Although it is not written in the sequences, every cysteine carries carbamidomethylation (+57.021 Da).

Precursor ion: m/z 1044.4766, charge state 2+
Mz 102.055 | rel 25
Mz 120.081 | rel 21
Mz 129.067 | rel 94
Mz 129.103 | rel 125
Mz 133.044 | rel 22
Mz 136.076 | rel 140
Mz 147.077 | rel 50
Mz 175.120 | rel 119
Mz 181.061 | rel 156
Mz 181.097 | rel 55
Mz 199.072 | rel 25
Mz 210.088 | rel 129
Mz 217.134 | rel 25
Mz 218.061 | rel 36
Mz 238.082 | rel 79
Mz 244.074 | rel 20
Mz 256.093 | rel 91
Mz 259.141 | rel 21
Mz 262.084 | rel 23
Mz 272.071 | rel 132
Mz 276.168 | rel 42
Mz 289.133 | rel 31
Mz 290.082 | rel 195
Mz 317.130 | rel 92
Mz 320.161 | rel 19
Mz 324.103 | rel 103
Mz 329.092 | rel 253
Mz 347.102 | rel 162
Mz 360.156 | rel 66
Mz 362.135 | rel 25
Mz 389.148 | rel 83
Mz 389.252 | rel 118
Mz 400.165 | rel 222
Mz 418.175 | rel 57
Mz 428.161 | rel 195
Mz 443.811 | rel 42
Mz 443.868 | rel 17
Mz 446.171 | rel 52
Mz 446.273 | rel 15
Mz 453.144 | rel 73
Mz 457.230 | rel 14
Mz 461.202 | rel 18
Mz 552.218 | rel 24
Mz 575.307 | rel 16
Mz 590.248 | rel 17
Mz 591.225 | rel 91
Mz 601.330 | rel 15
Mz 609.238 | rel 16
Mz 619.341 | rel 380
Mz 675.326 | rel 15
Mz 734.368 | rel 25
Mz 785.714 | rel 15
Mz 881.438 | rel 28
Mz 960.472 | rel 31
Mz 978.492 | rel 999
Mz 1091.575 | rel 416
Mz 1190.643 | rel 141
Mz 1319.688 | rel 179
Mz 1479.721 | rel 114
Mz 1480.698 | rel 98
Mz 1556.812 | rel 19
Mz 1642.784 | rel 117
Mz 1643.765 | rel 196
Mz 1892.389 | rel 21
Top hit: ECGVYCEVLPFDTELTR
Certainty: secure, 99%
Modifications: only the fixed ones | Calculated monoisotopic mass: 2086.9340 Da | Matched intensity: 74% | Backbone bonds with an ion: 14 of 16 | Precursor neutral mass: 2086.939 Da | Residues whose order the peaks leave open: E1-C2, T13-E14
Explained peaks: [(102.055, "a_1"), (120.081, "imm. F"), (133.044, "imm. C(cam)"), (136.076, "imm. Y"), (175.120, "y_1"), (218.061, "CG internal"), (259.141, "y_2-NH3"), (262.084, "a_2"), (272.071, "b_2-H2O"), (276.168, "y_2"), (290.082, "b_2"), (317.130, "CGV internal"), (320.161, "GVY internal"), (324.103, "YC internal"), (329.092, "b_3-H2O"), (347.102, "b_3"), (360.156, "PFD internal"), (389.148, "CEV internal"), (389.252, "y_3"), (418.175, "a_4"), (428.161, "b_4-H2O"), (446.171, "b_4"), (453.144, "YCE internal"), (461.202, "PFDT internal"), (552.218, "VYCE internal"), (590.248, "PFDTE internal"), (591.225, "b_5-H2O"), (601.330, "y_5-H2O"), (609.238, "b_5"), (619.341, "y_5"), (734.368, "y_6"), (881.438, "y_7"), (978.492, "y_8"), (1091.575, "y_9"), (1190.643, "y_10"), (1319.688, "y_11"), (1479.721, "y_12"), (1642.784, "y_13")]

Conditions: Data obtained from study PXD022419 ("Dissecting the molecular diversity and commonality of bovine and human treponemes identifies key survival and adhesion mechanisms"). Recorded for this sample: material: cell pellet. The protease here was trypsin. Instrument of acquisition: Q Exactive.